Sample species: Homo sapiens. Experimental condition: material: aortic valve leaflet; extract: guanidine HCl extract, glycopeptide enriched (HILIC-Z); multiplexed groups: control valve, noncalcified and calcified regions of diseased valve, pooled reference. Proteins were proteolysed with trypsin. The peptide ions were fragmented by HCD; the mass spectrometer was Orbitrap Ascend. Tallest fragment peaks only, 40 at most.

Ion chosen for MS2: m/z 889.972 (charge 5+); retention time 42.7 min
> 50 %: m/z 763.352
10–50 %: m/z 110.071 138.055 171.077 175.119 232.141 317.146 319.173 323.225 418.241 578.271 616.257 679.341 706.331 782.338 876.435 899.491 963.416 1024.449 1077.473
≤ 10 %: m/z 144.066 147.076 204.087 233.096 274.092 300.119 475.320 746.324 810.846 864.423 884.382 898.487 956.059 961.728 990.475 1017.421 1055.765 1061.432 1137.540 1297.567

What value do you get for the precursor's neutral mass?
The expression (m/z − 1.00728) × 5 evaluates to 4444.824 Da.

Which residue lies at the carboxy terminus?
Arginine (R).

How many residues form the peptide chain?
36 residues.

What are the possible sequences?
[TMTpro]-C[Carbamidomethyl]VDGQC[Carbamidomethyl]IC[Carbamidomethyl]HEGFTGLDC[Carbamidomethyl]GQHSC[Carbamidomethyl]PSDC[Carbamidomethyl]NNLGQC[Carbamidomethyl]VSGR
ID confidence: 99%
Alternatives: none close

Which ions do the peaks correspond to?
  175.119 y1
  232.141 y2
  319.173 y3
  418.241 y4
  578.271 y5
  706.331 y6
  763.352 y7
  876.435 y8
  990.475 y9
  679.341 b3
  864.423 b5
  1024.449 b6
  1137.540 b7
  1297.567 b8
  782.338 b10++
  810.846 b11++
  884.382 b12++
  963.416 b14++
  1077.473 b16++
  961.728 b22+++
  1061.432 b25+++
  746.324 y7-NH3
  300.119 PSD internal
  110.071 imm H